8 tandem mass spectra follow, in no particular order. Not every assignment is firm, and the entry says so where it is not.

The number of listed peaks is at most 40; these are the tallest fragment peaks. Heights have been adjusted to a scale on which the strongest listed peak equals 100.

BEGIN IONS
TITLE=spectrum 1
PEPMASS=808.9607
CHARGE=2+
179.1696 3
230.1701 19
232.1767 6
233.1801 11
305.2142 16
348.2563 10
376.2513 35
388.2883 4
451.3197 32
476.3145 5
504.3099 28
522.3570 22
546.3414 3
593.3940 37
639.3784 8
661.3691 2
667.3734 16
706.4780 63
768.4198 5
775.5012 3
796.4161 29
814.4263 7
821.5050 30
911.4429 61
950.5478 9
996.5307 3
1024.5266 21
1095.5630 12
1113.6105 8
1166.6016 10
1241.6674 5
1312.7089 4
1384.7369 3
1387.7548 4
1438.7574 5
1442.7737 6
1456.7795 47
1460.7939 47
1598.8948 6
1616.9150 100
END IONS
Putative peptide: (+304.21)-AQYEN(+0.98)IAAK(+304.21), probability 99%
Share of listed intensity explained: 76%
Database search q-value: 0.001
Protein: Desmin (DES, A0A9F2KTA2)
Taxon: Python bivittatus
Peak labels: 305.21 cleaved tag | 348.26 a1 | 376.25 b1 | 451.32 y1 | 476.31 a2 | 504.31 b2 | 522.36 y2 | 593.39 y3 | 639.38 a3 | 667.37 b3 | 706.48 y4 | 768.42 a4 | 796.42 b4 | 821.51 y5 | 911.44 b5 | 950.55 y6 | 996.53 a6 | 1024.53 b6 | 1095.56 b7 | 1113.61 y7 | 1166.60 b8 | 1241.67 y8 | 1616.92 precursor

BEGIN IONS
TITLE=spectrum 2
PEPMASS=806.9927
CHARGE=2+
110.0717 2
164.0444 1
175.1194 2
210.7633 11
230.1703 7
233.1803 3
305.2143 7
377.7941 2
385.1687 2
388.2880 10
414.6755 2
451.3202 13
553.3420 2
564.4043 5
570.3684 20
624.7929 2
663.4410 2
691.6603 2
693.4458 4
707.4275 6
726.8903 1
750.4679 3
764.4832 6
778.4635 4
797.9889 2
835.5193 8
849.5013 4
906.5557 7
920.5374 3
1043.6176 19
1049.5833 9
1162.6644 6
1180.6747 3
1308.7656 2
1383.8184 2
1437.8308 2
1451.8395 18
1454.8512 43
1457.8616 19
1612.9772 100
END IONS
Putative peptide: (+304.21)-KHHAAAEIK(+304.21), probability 50%; alternatively K(+304.21)HHAAAEIK(+304.21), probability 50%
Too few site-determining ions to place the modification firmly.
Protein: Spectrin beta chain, erythrocytic-like (LOC103067093, A0A9F2WA83)
Taxon: Python bivittatus
Peak labels (first sequence): 110.07 immonium H | 305.21 cleaved tag | 451.32 y1 | 553.34 b2-NH3 | 564.40 y2 | 570.37 b2 | 693.45 y3 | 707.43 b3 | 750.47 a4 | 764.48 y4 | 778.46 b4 | 797.99 precursor-H2O++ | 835.52 y5 | 849.50 b5 | 906.56 y6 | 920.54 b6 | 1043.62 y7 | 1049.58 b7 | 1162.66 b8 | 1180.67 y8 | 1612.98 precursor

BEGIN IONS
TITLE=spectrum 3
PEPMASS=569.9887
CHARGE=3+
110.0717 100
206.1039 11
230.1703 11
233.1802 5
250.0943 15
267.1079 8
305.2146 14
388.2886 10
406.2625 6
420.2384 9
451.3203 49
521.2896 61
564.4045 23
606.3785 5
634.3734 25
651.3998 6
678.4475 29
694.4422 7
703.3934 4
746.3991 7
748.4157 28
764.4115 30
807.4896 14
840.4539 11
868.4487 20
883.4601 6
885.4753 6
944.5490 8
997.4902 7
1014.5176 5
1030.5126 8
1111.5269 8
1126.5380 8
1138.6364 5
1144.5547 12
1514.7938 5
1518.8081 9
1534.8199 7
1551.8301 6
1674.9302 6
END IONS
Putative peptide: (+304.21)-TDLNH(+15.99)ENLK(+304.21), probability 50%
Peak labels: 110.07 immonium H | 305.21 cleaved tag | 406.26 b1 | 451.32 y1 | 521.29 b2 | 564.40 y2 | 606.38 a3 | 634.37 b3 | 678.45 y3 | 748.42 b4 | 807.49 y4 | 883.46 b5-H2O | 1030.51 b6 | 1126.54 b7-H2O | 1144.55 b7

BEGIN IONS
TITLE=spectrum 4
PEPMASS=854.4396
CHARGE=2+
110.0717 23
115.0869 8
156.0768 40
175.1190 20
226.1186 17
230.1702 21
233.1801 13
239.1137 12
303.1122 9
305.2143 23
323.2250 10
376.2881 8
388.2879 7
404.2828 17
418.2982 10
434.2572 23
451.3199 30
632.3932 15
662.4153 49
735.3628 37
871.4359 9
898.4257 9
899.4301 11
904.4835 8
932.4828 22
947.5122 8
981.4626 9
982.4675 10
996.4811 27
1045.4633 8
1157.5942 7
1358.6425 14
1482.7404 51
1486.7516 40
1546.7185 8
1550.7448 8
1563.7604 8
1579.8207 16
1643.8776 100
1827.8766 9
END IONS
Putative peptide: (+304.21)-EWDYM(+15.99)PNK(+304.21) picked at isotope +1, probability 99%
Share of listed intensity explained: 27%
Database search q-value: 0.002
Protein: Coagulation factor VIII (F8, A0A9F2WEQ9)
Taxon: Python bivittatus
Peak labels: 305.21 cleaved tag | 434.26 b1 | 451.32 y1 | 662.42 y3 | 735.36 b3 | 898.43 b4 | 899.43 b4 isotope | 981.46 b5-CH4SO | 982.47 b5-CH4SO isotope | 1045.46 b5

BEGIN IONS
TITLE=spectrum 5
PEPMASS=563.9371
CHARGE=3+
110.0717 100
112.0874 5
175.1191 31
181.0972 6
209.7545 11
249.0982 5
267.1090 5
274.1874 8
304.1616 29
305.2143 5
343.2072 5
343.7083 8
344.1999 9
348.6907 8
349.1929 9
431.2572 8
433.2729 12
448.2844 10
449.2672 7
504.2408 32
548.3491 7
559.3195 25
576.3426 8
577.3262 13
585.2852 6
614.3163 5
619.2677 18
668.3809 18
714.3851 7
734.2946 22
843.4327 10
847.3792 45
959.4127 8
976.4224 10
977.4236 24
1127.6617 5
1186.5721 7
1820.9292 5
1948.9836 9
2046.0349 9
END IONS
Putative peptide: unassigned

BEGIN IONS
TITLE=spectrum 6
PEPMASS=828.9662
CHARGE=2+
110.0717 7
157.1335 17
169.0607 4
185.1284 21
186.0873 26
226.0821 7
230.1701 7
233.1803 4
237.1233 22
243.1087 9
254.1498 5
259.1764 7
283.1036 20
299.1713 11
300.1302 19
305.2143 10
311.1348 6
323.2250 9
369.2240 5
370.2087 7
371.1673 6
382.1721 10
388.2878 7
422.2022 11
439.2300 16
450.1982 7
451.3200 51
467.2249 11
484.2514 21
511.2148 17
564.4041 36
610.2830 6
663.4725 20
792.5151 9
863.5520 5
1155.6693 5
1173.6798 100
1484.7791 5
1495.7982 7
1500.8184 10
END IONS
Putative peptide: no peptide assigned

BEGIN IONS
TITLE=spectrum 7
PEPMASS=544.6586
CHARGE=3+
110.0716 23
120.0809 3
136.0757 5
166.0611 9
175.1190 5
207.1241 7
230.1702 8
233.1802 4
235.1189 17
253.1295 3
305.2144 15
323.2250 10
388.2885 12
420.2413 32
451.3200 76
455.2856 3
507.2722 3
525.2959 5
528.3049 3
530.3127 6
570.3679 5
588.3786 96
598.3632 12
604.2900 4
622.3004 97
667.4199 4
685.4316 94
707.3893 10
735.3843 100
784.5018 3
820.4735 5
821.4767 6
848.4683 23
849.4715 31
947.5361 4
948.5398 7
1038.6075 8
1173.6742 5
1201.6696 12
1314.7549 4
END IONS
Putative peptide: (+304.21)-N(+0.98)SDIIVPHK(+304.21), probability 99%
Share of listed intensity explained: 79%
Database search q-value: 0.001
Protein: Titin (TTN, A0A9F5I8Y1)
Taxon: Python bivittatus
Peak labels: 110.07 immonium H | 207.12 internal PH-CO | 235.12 internal PH | 305.21 cleaved tag | 420.24 b1 | 451.32 y1 | 507.27 b2 | 570.37 y2-H2O | 588.38 y2 | 604.29 b3-H2O | 622.30 b3 | 667.42 y3-H2O | 685.43 y3 | 707.39 a4 | 735.38 b4 | 784.50 y4 | 820.47 a5 | 848.47 b5 | 947.54 b6

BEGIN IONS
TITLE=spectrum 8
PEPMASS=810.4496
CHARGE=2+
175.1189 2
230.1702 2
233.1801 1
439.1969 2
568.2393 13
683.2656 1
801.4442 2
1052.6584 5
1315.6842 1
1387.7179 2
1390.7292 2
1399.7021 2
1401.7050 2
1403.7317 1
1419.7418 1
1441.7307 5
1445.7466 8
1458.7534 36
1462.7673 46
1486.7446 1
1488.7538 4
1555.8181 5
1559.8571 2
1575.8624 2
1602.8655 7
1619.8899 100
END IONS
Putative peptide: (+304.21)-TK(+304.21)VDEM(+31.99)TR, probability 40%
Peak labels: 175.12 y1 | 439.20 y3 | 568.24 y4 | 683.27 y5 | 801.44 precursor-H2O++ | 1052.66 b4 | 1619.89 precursor

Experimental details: Sample: Python bivittatus. Cleaved with trypsin. Acquisition instrument: Q Exactive HF-X. Note that fragments of known charge are reported as if singly charged.